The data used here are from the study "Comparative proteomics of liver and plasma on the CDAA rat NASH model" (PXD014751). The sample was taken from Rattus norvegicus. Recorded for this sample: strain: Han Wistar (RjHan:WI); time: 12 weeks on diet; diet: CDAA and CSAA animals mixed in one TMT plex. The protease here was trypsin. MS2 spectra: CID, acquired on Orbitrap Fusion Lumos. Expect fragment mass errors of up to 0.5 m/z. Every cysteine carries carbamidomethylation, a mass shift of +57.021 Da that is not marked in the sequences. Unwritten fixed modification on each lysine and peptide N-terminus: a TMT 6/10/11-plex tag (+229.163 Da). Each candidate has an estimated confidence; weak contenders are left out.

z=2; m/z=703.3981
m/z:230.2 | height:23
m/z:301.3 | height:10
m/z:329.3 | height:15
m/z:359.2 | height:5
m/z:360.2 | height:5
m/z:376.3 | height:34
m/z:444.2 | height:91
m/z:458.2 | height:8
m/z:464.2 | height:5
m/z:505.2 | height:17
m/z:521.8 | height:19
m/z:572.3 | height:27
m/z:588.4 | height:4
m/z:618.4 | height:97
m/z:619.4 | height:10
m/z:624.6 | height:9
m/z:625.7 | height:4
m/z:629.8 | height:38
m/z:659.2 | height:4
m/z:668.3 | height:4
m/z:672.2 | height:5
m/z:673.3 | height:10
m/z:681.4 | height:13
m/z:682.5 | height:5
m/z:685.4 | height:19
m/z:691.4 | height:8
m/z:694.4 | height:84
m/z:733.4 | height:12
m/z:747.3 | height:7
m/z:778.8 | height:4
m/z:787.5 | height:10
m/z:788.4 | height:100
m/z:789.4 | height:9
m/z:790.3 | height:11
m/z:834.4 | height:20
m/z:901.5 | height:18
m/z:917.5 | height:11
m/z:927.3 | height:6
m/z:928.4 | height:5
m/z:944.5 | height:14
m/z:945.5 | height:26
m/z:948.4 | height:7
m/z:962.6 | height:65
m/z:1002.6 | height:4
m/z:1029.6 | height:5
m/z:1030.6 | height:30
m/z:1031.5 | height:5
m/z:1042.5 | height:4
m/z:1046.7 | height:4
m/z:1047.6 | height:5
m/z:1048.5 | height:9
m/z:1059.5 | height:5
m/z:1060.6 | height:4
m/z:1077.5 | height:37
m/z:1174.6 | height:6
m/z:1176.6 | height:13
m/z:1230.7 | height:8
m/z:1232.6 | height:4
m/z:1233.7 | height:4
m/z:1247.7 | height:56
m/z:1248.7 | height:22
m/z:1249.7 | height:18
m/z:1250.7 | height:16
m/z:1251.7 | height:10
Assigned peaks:
ion	m/z
a1	301.3
b1	329.3
y1-NH3	359.2
y1	376.3
b2	444.2
y2	505.2
b3	572.3
y3	618.4
y3 iso1	619.4
b4	673.3
prec-H2O++	694.4
y4	733.4
b5	788.4
b5 iso1	789.4
y5	834.4
b6	901.5
y6-H2O	944.5
y6-NH3	945.5
y6	962.6
a7	1002.6
b7	1030.6
b7 iso1	1031.5
y7-H2O	1059.5
y7	1077.5
Hits:
1. VDQTDLEK | confident
Molecular formula: C55[13C]8H106N12[15N]2O21 | Calculated mass: 1404.7866 Da | Precursor error: -3.5 ppm | Intensity explained: 64% | Backbone bonds with an ion: 7 of 7 | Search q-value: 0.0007 | Precursor neutral mass: 1404.782 Da | Specificity: one end was not made by the enzyme